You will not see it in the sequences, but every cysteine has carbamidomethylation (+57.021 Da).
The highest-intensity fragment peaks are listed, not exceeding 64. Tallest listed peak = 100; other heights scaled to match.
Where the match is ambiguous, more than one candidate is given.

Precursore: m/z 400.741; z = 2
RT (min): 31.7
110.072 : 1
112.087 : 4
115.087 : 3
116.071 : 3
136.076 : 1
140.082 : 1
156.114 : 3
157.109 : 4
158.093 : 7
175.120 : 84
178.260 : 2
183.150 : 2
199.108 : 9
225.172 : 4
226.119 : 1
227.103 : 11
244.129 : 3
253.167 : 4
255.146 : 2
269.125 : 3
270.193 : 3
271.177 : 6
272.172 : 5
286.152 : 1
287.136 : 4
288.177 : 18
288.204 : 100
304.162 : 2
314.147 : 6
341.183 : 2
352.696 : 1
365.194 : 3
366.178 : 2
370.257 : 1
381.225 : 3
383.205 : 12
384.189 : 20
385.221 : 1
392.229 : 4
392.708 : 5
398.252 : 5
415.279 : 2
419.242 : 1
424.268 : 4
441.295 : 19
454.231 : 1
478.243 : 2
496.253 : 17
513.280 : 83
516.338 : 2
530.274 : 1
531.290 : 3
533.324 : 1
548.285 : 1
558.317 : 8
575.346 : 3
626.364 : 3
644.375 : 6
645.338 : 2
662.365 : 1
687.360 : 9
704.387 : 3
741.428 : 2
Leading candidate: RLDGALR - 80%; or RIDGAIR - 10%
Fragment matches (first sequence):
mz,ion
288.204,y2
175.120,y1
513.280,b5
496.253,b5-NH3
158.093,y1-NH3
271.177,y2-NH3
644.375,y6
398.252,y4-H2O
157.109,y1-H2O
253.167,b2-NH3
392.229,p-NH3 2+
112.087,R-NH3 immonium
270.193,b2
626.364,b6
531.290,y5
385.221,b3

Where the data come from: The origin of the sample is Rhizobium etli CFN 42. The sample: strain: CFN42; material: free-living cells; setting: free-living culture; time: 6 h growth; medium: minimal medium with ammonium chloride and succinate. Protease used: trypsin. The mass spectrometer used was LTQ, with HCD as the fragmentation method.